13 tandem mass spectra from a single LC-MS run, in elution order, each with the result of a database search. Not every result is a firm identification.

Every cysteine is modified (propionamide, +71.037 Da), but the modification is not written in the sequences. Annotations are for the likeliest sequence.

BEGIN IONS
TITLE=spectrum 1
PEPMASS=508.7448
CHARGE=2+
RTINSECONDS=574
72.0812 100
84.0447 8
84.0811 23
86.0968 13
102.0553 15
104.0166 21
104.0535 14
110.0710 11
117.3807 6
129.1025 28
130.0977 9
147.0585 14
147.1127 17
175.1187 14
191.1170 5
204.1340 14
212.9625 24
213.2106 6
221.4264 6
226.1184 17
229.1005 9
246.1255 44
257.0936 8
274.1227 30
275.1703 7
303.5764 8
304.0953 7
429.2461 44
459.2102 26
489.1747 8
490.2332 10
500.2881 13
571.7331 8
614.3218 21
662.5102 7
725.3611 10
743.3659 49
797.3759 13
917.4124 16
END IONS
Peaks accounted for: 147.1127: y1, 204.1340: y2, 429.2461: y4, 500.2881: y5, 614.3218: y6, 743.3659: y7, 917.4124: y8, 459.2102: y8²⁺, 274.1227: b2, 129.1025: y1-H2O, 725.3611: y7-H2O, 246.1255: a2, 226.1184: int(PQ), 304.0953: int(CE), 489.1747: int(CENA), 72.0812: Imm-V, 84.0447: Imm-E-H2O, 84.0811: Imm-K-NH3, 102.0553: Imm-E
Match: VCENAPQGK
Confidence: 0.99
Other candidates: none
Modified residues: only the fixed ones | Elemental formula: C41H69N13O15S | Calculated monoisotopic mass: 1015.4757 Da | Bonds covered: 7 of 8 | From protein: Cadherin-5 (CDH5, Q6URK6)

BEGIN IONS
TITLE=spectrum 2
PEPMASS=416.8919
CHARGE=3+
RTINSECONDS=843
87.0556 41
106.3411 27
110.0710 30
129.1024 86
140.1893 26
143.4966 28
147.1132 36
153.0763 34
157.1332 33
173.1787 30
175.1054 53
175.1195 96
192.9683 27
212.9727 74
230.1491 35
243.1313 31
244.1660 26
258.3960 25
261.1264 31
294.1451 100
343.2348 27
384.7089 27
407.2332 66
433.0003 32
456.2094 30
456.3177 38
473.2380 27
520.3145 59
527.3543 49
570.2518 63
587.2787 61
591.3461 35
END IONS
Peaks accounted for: 147.1132: y1, 294.1451: y2, 407.2332: y3, 520.3145: y4, 591.3461: y5, 473.2380: b4, 587.2787: b5, 129.1024: y1-H2O, 343.2348: y3-CH4SO, 456.3177: y4-CH4SO, 527.3543: y5-CH4SO, 456.2094: b4-NH3, 570.2518: b5-NH3, 230.1491: a2, 87.0556: Imm-N
Match: KETNNAAIIM[Oxidation]K
Confidence: 0.99
Other candidates: none
Modified residues: oxidation on M10 | Elemental formula: C52H93N15O18S | Calculated monoisotopic mass: 1247.6544 Da | Bonds covered: 7 of 10 | From protein: Glia maturation factor beta (GMFB, P60984)

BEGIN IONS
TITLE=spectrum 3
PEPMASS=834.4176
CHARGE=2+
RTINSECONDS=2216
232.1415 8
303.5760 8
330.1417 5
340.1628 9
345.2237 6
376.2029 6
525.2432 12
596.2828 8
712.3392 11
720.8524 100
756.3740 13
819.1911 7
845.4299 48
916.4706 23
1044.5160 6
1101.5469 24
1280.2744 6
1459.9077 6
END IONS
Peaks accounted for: 232.1415: y2, 345.2237: y3, 845.4299: y9, 916.4706: y10, 1044.5160: y11, 1101.5469: y12, 720.8524: y16²⁺, 756.3740: y17²⁺, 712.3392: y16-NH3²⁺, 340.1628: int(PGGQ), 525.2432: int(PGGQGQ)
Match: VGAPGGQGQAPSGMGALGR
Confidence: 0.90
Other candidates: none
Modified residues: none | Elemental formula: C68H114N24O23S | Calculated monoisotopic mass: 1666.8209 Da | Bonds covered: 8 of 18 | From protein: Solute carrier family 22 member 18 (SLC22A18, F1MWZ2)

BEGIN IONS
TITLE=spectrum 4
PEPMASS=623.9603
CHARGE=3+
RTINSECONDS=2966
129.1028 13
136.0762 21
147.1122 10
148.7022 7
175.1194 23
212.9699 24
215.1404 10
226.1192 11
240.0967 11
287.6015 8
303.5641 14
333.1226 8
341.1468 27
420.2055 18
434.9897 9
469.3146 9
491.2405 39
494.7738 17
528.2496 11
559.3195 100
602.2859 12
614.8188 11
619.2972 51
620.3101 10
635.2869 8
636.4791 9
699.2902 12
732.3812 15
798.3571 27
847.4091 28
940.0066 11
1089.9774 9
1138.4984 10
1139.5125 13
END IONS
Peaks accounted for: 175.1194: y1, 420.2055: y3, 491.2405: y4, 619.2972: y5, 732.3812: y6, 847.4091: y7, 635.2869: b5, 798.3571: b6, 1138.4984: b9, 528.2496: y9-NH3²⁺, 226.1192: int(PQ), 341.1468: int(PQD), 699.2902: int(PDHWY), 136.0762: Imm-Y
Match: VPDHWYPQDLQACAR
Confidence: 0.99
Other candidates: none
Modified residues: only the fixed ones | Elemental formula: C83H120N24O24S | Calculated monoisotopic mass: 1868.8628 Da | Bonds covered: 8 of 14 | From protein: Glutathione S-transferase theta-1 (GSTT1, Q2NL00)

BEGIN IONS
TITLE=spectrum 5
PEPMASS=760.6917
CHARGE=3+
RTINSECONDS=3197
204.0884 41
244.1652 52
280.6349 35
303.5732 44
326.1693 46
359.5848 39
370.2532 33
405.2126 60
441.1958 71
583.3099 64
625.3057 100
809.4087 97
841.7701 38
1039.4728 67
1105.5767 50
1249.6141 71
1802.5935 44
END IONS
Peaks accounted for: 244.1652: y2, 583.3099: y6, 809.4087: y8, 405.2126: y8²⁺, 1039.4728: y10, 1249.6141: y12, 625.3057: y12²⁺, 326.1693: int(PLD), 441.1958: int(PLDD)
Match: DSAASEAQTGLPLDDPEGPGQPK
Confidence: 0.60
Other candidates: none

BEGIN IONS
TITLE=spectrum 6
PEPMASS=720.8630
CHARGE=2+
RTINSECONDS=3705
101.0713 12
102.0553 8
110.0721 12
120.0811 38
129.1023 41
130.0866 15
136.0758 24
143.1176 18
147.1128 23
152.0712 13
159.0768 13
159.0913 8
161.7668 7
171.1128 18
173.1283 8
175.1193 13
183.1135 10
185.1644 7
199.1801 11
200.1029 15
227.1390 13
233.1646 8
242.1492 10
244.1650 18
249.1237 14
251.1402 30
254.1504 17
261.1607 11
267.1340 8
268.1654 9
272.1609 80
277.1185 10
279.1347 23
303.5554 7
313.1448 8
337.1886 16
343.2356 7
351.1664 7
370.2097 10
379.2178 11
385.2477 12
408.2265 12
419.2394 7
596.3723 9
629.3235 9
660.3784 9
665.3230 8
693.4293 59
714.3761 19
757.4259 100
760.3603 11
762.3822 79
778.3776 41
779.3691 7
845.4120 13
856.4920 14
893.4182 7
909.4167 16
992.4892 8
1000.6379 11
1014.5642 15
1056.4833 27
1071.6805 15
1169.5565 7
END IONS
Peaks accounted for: 147.1128: y1, 665.3230: y6, 762.3822: y7, 909.4167: y8, 1056.4833: y9, 1169.5565: y10, 159.0768: b2, 272.1609: b3, 385.2477: b4, 129.1023: y1-H2O, 130.0866: y1-NH3, 992.4892: y9-CH4SO, 254.1504: b3-H2O, 244.1650: a3, 101.0713: Imm-Q, 120.0811: Imm-F
Match: TGIIFM[Oxidation]PGTTQMK
Confidence: 0.60
Other candidates: TGIIFMPGTTQM[Oxidation]K, 0.40
From protein: Acyl-coenzyme A synthetase ACSM1, mitochondrial (ACSM1, Q9BEA2)

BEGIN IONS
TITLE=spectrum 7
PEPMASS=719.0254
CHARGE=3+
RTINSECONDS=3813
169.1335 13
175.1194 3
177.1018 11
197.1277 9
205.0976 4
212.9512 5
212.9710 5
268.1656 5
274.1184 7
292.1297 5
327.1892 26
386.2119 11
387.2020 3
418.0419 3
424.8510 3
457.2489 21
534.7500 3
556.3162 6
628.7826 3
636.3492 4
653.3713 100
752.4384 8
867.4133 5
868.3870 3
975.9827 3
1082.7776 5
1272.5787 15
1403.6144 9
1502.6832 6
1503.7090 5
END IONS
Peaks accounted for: 175.1194: y1, 386.2119: y4, 457.2489: y5, 556.3162: y6, 653.3713: y7, 327.1892: y7²⁺, 752.4384: y8, 975.9827: y19²⁺, 205.0976: b2, 292.1297: b3, 1272.5787: b12, 1403.6144: b13, 1502.6832: b14, 636.3492: y7-NH3, 867.4133: y17-NH3²⁺, 274.1184: b3-H2O, 387.2020: b4-H2O, 177.1018: a2, 169.1335: int(VP-CO), 197.1277: int(VP), 268.1656: int(PVA)
Match: GFSLQLSDHSEAMVPVAGPGR
Confidence: 0.90
Other candidates: none
Modified residues: none | Elemental formula: C93H147N27O30S | Calculated monoisotopic mass: 2154.0528 Da | Bonds covered: 9 of 20 | From protein: Low-density lipoprotein receptor-related protein 2 (LRP2, F1N6H1)

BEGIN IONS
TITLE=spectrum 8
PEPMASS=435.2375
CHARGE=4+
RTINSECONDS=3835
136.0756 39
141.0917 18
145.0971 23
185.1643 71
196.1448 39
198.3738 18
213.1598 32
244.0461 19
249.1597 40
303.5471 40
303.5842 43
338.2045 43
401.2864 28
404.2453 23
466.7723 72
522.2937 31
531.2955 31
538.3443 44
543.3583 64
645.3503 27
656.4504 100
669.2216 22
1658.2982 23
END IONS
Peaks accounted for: 401.2864: y3, 538.3443: y4, 338.2045: y5²⁺, 466.7723: y8²⁺, 531.2955: y9²⁺, 645.3503: y11²⁺, 522.2937: y9-H2O²⁺, 249.1597: a2, 136.0756: Imm-Y
Match: LYTADLESGLHHLLR
Confidence: 0.90
Other candidates: none
Modified residues: none | Elemental formula: C78H124N22O23 | Calculated monoisotopic mass: 1736.9210 Da | Bonds covered: 6 of 14 | From protein: Sulfhydryl oxidase (QSOX2, E1BBS6)

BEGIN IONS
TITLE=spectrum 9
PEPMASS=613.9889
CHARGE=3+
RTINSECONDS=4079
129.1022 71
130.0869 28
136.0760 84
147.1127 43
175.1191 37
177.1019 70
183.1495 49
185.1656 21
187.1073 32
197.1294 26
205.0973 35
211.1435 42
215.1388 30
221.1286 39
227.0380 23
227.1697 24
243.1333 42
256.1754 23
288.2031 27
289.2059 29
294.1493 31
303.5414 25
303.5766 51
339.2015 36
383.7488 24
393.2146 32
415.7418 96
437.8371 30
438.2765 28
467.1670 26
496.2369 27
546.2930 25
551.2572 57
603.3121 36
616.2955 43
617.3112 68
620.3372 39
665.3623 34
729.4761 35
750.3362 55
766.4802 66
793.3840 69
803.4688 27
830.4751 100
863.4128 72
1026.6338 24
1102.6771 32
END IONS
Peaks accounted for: 147.1127: y1, 294.1493: y2, 393.2146: y3, 620.3372: y5, 830.4751: y7, 415.7418: y7²⁺, 750.3362: b6, 863.4128: b7, 129.1022: y1-H2O, 130.0869: y1-NH3, 603.3121: y5-NH3, 766.4802: y7-CH4SO, 1026.6338: y9-CH4SO, 221.1286: a2, 339.2015: int(PLQ)
Match: TFKDEELFPLQVVM[Oxidation]K
Confidence: 0.99
Other candidates: none
Modified residues: oxidation on M14 | Elemental formula: C85H134N18O25S | Calculated monoisotopic mass: 1838.9488 Da | Bonds covered: 7 of 14 | From protein: WASH complex subunit 4 (WASHC4, A0A3Q1MJ20)

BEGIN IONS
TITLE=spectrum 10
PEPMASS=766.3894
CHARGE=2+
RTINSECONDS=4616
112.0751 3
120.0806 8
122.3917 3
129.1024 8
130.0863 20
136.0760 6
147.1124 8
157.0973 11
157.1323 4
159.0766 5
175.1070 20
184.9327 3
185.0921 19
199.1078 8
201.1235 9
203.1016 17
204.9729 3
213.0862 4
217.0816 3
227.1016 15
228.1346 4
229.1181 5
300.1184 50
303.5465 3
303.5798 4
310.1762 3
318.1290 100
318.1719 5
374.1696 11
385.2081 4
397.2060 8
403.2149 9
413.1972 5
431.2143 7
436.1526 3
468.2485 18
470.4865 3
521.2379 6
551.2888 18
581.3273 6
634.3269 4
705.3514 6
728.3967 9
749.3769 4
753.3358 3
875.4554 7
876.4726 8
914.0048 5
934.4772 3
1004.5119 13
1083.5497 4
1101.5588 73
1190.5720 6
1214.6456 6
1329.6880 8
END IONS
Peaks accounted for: 147.1124: y1, 310.1762: y2, 397.2060: y3, 468.2485: y4, 581.3273: y5, 728.3967: y6, 875.4554: y7, 1004.5119: y8, 1101.5588: y9, 551.2888: y9²⁺, 1214.6456: y10, 1329.6880: y11, 203.1016: b2, 318.1290: b3, 431.2143: b4, 129.1024: y1-H2O, 130.0863: y1-NH3, 1083.5497: y9-H2O, 185.0921: b2-H2O, 300.1184: b3-H2O, 413.1972: b4-H2O, 175.1070: a2, 403.2149: a4, 159.0766: int(AS), 199.1078: int(PE-CO), 201.1235: int(DL-CO), 217.0816: int(TD), 227.1016: int(PE), 229.1181: int(DL), 374.1696: int(PEF), 521.2379: int(PEFF), 634.3269: int(PEFFI), 120.0806: Imm-F, 136.0760: Imm-Y
Match: TTDLPEFFIASYK
Confidence: 0.99
Other candidates: none
Modified residues: none | Elemental formula: C73H106N14O22 | Calculated monoisotopic mass: 1530.7606 Da | Bonds covered: 11 of 12 | From protein: Tubulointerstitial nephritis antigen (TINAG, Q3SZI1)

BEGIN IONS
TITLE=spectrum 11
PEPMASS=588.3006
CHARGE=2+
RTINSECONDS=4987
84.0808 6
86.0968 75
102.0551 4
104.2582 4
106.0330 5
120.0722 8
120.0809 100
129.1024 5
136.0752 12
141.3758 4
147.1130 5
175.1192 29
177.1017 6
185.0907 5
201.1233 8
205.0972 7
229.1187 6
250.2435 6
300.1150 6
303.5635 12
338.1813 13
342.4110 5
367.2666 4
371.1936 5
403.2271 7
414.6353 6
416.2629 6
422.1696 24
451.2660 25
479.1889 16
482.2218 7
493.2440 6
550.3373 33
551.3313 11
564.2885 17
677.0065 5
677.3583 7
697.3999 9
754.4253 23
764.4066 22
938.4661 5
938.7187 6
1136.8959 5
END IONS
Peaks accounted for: 175.1192: y1, 338.1813: y2, 451.2660: y3, 550.3373: y4, 697.3999: y5, 754.4253: y6, 422.1696: b3, 479.1889: b4, 177.1017: int(FG-CO), 205.0972: int(FG), 86.0968: Imm-L/I, 120.0809: Imm-F, 136.0752: Imm-Y
Match: [Gln->pyro-Glu]-QYFGFVLYR
Confidence: 0.99
Other candidates: none
Modified residues: cyclisation to pyroglutamate on the N-terminus | Elemental formula: C60H78N12O13 | Calculated monoisotopic mass: 1174.5811 Da | Bonds covered: 6 of 8 | From protein: Beta-galactosidase (GLB1, Q58D55)

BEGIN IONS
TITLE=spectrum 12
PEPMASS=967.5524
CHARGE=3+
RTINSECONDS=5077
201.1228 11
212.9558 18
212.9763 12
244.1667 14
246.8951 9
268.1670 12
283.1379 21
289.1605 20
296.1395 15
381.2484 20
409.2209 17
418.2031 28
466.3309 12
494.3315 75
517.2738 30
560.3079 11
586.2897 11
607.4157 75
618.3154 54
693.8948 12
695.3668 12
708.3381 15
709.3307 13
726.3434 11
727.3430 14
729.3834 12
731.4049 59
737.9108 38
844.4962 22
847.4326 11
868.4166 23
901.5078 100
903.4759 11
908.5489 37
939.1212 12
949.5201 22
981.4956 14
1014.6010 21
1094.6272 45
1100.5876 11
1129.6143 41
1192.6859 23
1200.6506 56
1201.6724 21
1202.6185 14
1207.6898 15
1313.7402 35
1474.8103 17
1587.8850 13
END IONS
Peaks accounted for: 289.1605: y2, 418.2031: y3, 517.2738: y4, 618.3154: y5, 731.4049: y6, 844.4962: y7, 901.5078: y8, 1014.6010: y9, 1129.6143: y10, 1200.6506: y11, 1313.7402: y12, 268.1670: b3, 381.2484: b4, 494.3315: b5, 607.4157: b6, 1192.6859: b12, 1474.8103: b15, 1587.8850: b16, 201.1228: int(TV), 283.1379: int(PNA)
Match: APVIIIPQSSVSPNAIIADLGLITVENR
Confidence: 0.99
Other candidates: none
Modified residues: none | Elemental formula: C130H222N34O40 | Calculated monoisotopic mass: 2899.6383 Da | Bonds covered: 17 of 27 | From protein: Vacuolar protein sorting 13 homolog C (VPS13C, E1BPX1)

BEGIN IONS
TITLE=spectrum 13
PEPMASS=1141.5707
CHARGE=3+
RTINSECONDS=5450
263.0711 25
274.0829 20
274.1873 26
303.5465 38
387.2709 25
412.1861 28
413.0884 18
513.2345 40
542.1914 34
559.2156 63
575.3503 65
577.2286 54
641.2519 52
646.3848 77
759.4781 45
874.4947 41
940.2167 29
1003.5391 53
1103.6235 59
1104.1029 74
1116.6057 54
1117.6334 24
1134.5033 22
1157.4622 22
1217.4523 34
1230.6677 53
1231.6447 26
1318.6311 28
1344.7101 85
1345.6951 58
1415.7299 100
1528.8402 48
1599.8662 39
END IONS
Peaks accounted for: 274.1873: y2, 387.2709: y3, 575.3503: y5, 646.3848: y6, 759.4781: y7, 874.4947: y8, 1003.5391: y9, 1116.6057: y10, 1230.6677: y11, 1344.7101: y12, 1415.7299: y13, 1528.8402: y14, 1599.8662: y15, 1103.6235: y20²⁺, 577.2286: b6, 1217.4523: b12, 559.2156: b6-H2O, 263.0711: int(DM[Oxidation]), 641.2519: int(PDEQGN)
Match: GADM[Oxidation]SVPDEQGNPPLWLALANNLEDIASTLVR
Confidence: 0.90
Other candidates: none
Modified residues: oxidation on M4 | Elemental formula: C148H236N40O51S | Calculated monoisotopic mass: 3421.6824 Da | Bonds covered: 15 of 31 | From protein: Rabankyrin-5 (ANKFY1, A0A3Q1MD15)

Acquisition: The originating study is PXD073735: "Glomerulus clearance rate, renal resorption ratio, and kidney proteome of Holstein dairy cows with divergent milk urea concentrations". Sample species: Bos taurus. Conditions of this sample: strain: German Holstein; material: kidney cortex and medulla; medium: total mixed ration, 15% crude protein. Digestion protease: trypsin. Mass spectrometer: Q Exactive HF.